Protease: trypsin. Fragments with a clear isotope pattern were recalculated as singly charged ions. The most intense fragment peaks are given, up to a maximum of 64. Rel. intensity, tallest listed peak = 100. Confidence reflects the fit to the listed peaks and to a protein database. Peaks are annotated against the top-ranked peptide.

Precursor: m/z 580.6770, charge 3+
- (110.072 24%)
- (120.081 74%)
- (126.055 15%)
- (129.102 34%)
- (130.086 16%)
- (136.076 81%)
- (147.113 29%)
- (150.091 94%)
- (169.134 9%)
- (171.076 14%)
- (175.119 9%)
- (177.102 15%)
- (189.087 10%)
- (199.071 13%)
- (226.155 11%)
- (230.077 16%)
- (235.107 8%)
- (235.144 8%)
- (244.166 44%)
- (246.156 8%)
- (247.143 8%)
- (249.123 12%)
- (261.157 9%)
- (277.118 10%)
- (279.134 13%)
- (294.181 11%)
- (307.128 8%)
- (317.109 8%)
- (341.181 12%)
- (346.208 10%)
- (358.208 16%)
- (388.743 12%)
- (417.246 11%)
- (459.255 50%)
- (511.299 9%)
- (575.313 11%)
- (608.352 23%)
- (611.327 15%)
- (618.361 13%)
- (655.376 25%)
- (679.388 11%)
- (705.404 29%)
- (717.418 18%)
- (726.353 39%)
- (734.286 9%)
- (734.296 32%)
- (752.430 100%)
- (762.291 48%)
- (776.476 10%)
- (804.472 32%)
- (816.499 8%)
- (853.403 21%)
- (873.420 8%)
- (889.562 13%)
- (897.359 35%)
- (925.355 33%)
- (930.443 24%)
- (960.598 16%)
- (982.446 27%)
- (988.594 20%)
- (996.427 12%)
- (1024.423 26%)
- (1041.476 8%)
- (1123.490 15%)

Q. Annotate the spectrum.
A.
y7: 752.430
y4: 459.255
y1-H2O: 129.102
b7: 804.472
y1: 147.113
b6: 705.404
y6: 655.376
b5: 608.352
b9: 988.594
y1-NH3: 130.086
a9: 960.598
internal PPV: 294.181
a7: 776.476
y2: 261.157
b4: 511.299

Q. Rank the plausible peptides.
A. {"KRPEPPVLAPPVPTNK": 0.98}